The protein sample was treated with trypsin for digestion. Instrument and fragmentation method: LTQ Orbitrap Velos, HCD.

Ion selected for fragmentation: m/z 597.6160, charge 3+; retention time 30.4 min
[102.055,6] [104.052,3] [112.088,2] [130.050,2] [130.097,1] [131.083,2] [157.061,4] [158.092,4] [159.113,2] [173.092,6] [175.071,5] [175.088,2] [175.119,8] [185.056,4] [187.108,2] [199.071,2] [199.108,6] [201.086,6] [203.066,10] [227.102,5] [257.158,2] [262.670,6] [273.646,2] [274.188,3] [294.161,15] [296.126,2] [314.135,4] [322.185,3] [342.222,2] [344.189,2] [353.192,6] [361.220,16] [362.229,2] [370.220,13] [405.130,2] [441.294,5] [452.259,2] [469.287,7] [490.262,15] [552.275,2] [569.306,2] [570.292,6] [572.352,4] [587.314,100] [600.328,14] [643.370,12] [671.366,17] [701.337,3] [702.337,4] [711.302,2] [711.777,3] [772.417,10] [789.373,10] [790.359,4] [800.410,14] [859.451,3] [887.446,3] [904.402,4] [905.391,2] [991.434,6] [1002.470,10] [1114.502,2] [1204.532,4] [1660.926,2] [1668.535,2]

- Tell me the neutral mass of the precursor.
  1789.826 Da = 3 × (m/z − 1.00728).

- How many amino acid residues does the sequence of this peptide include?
  It has 16 residues.

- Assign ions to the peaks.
  102.06  imm E
104.05  imm M
112.09  imm R-NH3
158.09  y1-NH3+
159.11  SV-CO internal
173.09  AE-CO internal
175.07  SD-CO internal
175.12  y1+
185.06  SD-H2O internal
187.11  SV internal
199.11  PE-CO internal
201.09  AE internal
203.07  SD internal
227.10  PE internal
257.16  y2-NH3+
274.19  y2+
294.16  y5++
296.13  PES-H2O internal
314.14  PES internal
342.22  a3+
344.19  y3-NH3+
353.19  b3-NH3+
361.22  y3+
370.22  b3+
441.29  a4+
452.26  b4-NH3+
469.29  b4+
490.26  y4+
569.31  y5-H2O+
570.29  y5-NH3+
587.31  y5+
600.33  b5+
643.37  a6+
671.37  b6+
702.34  y6+
772.42  a7+
789.37  y7+
800.41  b7+
859.45  a8+
887.45  b8+
904.40  y8+
991.43  y9+
1002.47  b9+
1204.53  b11+

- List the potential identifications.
  VNRVMAESDSDPESVR (confidence 99%)